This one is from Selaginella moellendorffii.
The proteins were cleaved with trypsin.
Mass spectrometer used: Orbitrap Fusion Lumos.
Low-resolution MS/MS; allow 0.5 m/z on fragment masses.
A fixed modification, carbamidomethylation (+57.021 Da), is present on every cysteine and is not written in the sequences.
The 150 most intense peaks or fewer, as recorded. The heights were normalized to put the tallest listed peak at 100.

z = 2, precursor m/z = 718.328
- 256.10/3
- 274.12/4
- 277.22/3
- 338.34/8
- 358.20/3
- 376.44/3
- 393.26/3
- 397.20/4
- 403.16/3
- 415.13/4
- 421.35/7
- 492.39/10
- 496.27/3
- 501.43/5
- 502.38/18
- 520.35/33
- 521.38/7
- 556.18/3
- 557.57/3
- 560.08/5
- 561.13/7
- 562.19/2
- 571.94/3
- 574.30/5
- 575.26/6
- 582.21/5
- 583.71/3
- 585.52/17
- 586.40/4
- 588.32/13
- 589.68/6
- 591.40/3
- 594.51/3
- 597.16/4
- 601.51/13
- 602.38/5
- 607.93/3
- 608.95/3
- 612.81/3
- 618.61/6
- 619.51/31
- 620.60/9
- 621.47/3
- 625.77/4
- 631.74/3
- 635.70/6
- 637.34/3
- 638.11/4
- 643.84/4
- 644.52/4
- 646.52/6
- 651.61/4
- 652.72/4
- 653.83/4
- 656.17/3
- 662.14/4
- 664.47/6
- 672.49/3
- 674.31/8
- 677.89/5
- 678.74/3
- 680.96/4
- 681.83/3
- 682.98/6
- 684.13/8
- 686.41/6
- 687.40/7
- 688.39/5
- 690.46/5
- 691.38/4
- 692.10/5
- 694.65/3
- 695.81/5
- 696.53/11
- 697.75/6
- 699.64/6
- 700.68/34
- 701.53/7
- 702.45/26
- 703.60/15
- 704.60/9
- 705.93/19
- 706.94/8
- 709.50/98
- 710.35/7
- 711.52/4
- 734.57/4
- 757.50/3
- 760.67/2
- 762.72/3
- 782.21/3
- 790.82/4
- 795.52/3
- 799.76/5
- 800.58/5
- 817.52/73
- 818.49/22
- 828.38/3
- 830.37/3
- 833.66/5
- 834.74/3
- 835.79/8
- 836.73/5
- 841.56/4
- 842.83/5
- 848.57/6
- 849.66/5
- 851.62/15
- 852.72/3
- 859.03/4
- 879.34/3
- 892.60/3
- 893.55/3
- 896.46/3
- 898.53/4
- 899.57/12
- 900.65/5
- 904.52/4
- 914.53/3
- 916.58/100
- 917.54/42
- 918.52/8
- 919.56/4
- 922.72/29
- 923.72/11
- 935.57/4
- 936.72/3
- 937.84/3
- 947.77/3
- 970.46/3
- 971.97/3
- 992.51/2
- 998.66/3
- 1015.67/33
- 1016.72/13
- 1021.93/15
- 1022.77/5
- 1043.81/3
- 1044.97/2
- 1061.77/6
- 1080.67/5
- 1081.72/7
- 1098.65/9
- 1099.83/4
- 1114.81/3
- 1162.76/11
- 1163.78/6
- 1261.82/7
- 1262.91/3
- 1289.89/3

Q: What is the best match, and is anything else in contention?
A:
1) GSEFVVDNSYYR | 0.99

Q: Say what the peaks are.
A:
y7	916.58
prec-H2O^2+	709.50
y6	817.52
y7 iso1	917.54
b5	520.35
y8	1015.67
b6	619.51
y5	702.45
y6 iso1	818.49
b5-H2O	502.38
y5 iso1	703.60
y8 iso1	1016.72
b6-H2O	601.51
y4	588.32
y7-NH3	899.57
y9	1162.76
a5	492.39
b6 iso1	620.60
b10	1098.65
y2	338.34
b4	421.35
b5 iso1	521.38
y9 iso1	1163.78
b8	848.57
b6-H2O iso1	602.38
y7-NH3 iso1	900.65
y3	501.43
b9	935.57
b7	734.57
b10 iso1	1099.83
y7-H2O	898.53
b9 iso1	936.72

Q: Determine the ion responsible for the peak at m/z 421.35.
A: m/z 421.35 is identified as b4, representing the first 4 residues (GSEF), charge 1+.

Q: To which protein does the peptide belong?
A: Peroxidase (SELMODRAFT_236348, D8T7T7), residues 243 to 254; the same sequence is also encoded elsewhere (other genes: 1).